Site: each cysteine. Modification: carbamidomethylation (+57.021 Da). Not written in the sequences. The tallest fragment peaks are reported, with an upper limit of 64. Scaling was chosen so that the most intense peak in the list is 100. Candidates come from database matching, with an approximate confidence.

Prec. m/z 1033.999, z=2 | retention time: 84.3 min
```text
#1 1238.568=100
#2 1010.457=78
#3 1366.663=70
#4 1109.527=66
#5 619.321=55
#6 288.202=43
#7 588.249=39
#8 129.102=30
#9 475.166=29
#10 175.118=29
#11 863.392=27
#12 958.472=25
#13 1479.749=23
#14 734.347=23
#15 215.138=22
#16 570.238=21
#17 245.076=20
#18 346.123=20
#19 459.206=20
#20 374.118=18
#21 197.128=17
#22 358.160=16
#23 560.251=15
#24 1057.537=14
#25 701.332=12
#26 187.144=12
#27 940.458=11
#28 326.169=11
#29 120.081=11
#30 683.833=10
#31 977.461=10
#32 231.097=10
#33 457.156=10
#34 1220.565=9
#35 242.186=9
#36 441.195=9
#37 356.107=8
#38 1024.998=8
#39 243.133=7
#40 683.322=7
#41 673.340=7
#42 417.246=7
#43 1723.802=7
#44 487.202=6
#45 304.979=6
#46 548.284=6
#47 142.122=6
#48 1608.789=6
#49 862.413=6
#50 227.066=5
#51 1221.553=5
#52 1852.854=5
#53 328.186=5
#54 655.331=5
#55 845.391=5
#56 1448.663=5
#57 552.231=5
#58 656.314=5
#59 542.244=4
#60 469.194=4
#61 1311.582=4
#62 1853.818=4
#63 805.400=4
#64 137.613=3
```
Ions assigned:
175.118	y1 +R
288.202	y2 +I
417.246	y3 +E
548.284	y4 +M
619.321	y5 +A
734.347	y6 +D
863.392	y7 +E
1010.457	y8 +F
1109.527	y9 +V
1238.568	y10 +E
1366.663	y11 +K
683.833	y11^2
1479.749	y12 +L
1608.789	y13 +E
1723.802	y14 +D
862.413	y14^2
1852.854	y15 +E
977.461	y16^2 +T
215.138	b2 +IT
459.206	b4 +ED
588.249	b5 +E
701.332	b6 +L
958.472	b8 +KE
1057.537	b9 +V
1448.663	b12 +FED
1220.565	y10-18
1221.553	y10-17
197.128	b2-18
326.169	b3-18
441.195	b4-18
570.238	b5-18
683.322	b6-18
940.458	b8-18
187.144	a2
560.251	a5
673.340	a6
1024.998	precursor-18^2
227.066	int(ED-18)
231.097	int(TE)
242.186	int(LK)
243.133	int(EL)
245.076	int(ED)
346.123	int(TED)
356.107	int(EDE-18)
358.160	int(DEL)
374.118	int(EDE)
475.166	int(TEDE)
487.202	int(EDEL)
120.081	F immonium
Plausible peptides:
* ITEDELKEVFEDAMEIR - secure
PTMs: none; Chemical formula: C89H143N21O33S; Matched intensity: 91%; Bond coverage: 16 of 16; Taxon: Mus musculus; Measured neutral mass: 2065.983 Da; Termini: one end was not made by the enzyme

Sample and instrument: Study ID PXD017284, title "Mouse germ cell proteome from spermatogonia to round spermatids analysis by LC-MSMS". The sample under study is from Mus musculus. Recorded for this sample: material: male germ cells; fraction: fraction 1. The digesting enzyme was trypsin. Tandem mass spectra were obtained on Q Exactive HF by means of HCD fragmentation.